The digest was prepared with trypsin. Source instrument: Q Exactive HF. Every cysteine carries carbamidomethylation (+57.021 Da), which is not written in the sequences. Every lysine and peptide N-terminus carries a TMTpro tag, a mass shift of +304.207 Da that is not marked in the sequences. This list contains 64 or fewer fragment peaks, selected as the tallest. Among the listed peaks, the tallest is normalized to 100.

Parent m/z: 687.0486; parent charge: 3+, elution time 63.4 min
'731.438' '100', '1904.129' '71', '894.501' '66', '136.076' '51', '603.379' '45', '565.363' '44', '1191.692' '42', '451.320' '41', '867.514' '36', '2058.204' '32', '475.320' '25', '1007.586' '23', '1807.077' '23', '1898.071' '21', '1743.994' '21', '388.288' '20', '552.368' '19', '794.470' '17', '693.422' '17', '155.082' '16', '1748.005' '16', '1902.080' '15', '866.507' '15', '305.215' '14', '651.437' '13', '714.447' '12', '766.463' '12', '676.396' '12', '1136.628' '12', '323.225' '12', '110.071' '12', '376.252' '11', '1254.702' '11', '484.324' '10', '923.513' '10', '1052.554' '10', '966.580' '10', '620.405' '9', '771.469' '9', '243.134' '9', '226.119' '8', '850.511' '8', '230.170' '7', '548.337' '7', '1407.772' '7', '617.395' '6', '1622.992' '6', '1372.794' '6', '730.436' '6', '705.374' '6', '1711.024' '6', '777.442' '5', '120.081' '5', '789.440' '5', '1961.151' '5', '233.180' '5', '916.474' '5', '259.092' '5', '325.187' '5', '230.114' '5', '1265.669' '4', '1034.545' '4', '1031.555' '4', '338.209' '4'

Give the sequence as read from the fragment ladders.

The neutral mass is 2058.124 Da for the 3+ precursor at m/z 687.0486.

y series, read from the C-terminus, beginning at water plus a proton (19.018):
y1 451.320: +432.302 = K(+304.21)
y2 565.363: +114.043 = N
y3 693.422: +128.059 = Q
y4 794.470: +101.048 = T
y5 923.513: +129.043 = E
y6 1052.554: +129.041 = E
Remaining mass between the last y ion and MH+: 1006.58 = a gap, left open

b series, reading in from the N-terminus, initial value a proton (1.007):
b1 376.252: +375.245 = A with the terminal +304.21
b2 475.320: +99.068 = V
b3 603.379: +128.059 = Q
b4 731.438: +128.059 = Q
b5 894.501: +163.063 = Y
b6 1007.586: +113.085 = L/I
b7 1136.628: +129.042 = E
b8 1265.669: +129.041 = E

Match: AVQQYLEETQNK, calculated mass 2058.124 Da. These steps cannot tell L from I.

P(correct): 99%
Assigned peaks: 136.076 = imm. Y | 230.114 = int TQ | 243.134 = int LE | 259.092 = int EE | 305.215 = whole tag | 376.252 = b1 | 451.320 = y1 | 475.320 = b2 | 548.337 = y2-NH3 | 565.363 = y2 | 603.379 = b3 | 676.396 = y3-NH3 | 693.422 = y3 | 731.438 = b4 | 777.442 = y4-NH3 | 794.470 = y4 | 866.507 = a5 | 894.501 = b5 | 923.513 = y5 | 1007.586 = b6 | 1034.545 = y6-H2O | 1052.554 = y6 | 1136.628 = b7 | 1265.669 = b8